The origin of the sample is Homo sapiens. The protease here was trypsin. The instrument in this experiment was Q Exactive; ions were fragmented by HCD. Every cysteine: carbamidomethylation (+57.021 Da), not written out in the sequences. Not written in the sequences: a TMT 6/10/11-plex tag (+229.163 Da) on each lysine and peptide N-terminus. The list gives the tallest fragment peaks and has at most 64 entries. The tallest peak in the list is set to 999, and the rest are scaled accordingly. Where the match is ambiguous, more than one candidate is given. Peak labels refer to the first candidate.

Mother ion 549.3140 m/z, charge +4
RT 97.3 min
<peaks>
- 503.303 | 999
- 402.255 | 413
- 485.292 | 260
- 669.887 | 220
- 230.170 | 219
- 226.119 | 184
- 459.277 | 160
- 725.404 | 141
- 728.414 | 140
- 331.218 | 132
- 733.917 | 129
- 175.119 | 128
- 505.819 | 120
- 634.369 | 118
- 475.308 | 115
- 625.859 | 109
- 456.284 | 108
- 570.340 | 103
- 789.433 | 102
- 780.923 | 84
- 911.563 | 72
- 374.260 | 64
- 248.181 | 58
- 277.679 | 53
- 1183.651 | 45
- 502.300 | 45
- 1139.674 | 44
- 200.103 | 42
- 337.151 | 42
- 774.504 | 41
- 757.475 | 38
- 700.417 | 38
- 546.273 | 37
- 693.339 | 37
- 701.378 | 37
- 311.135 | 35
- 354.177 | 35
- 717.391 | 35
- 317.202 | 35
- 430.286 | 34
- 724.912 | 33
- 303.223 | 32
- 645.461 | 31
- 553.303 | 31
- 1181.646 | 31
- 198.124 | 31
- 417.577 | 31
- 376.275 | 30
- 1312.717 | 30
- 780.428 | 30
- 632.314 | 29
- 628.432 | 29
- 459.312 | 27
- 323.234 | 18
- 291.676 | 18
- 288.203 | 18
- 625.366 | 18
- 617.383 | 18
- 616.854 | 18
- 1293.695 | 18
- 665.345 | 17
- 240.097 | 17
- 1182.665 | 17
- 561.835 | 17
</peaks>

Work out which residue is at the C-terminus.
Arginine, written R.

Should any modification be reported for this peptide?
No, none to report.

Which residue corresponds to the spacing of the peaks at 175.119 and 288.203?
Spacing 113.084 -> leucine or isoleucine (L/I), residue mass 113.084.

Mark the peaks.
175.119,y_1 +R
288.203,y_2 +L
645.461,y_3 +K
323.234,y_3^2
774.504,y_4 +E
911.563,y_5 +H
456.284,y_5^2
505.819,y_6^2 +V
1139.674,y_7 +E
570.340,y_7^2
634.369,y_8^2 +Q
669.887,y_9^2 +A
733.917,y_10^2 +Q
331.218,b_1 +T
402.255,b_2 +A
503.303,b_3 +T
728.414,b_5 +PQ
628.432,y_3-NH3
757.475,y_4-NH3
625.366,y_8-H2O^2
625.859,y_8-NH3^2
724.912,y_10-H2O^2
725.404,y_10-NH3^2
789.433,y_11-NH3^2
485.292,b_3-H2O
303.223,a_1
374.260,a_2
475.308,a_3
700.417,a_5
198.124,PQ-CO internal
200.103,QA internal
226.119,PQ internal
354.177,PQQ internal
230.170,whole tag

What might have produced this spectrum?
TATPQQAQEVHEKLR (prob. 99%)

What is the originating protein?
Triosephosphate isomerase (TPI1, P60174), residues 176 to 190.

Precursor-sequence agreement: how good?
That is an error of -0.1 ppm, since the calculated m/z is 549.3141.

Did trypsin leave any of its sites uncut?
Yes: after K13 (1 in all).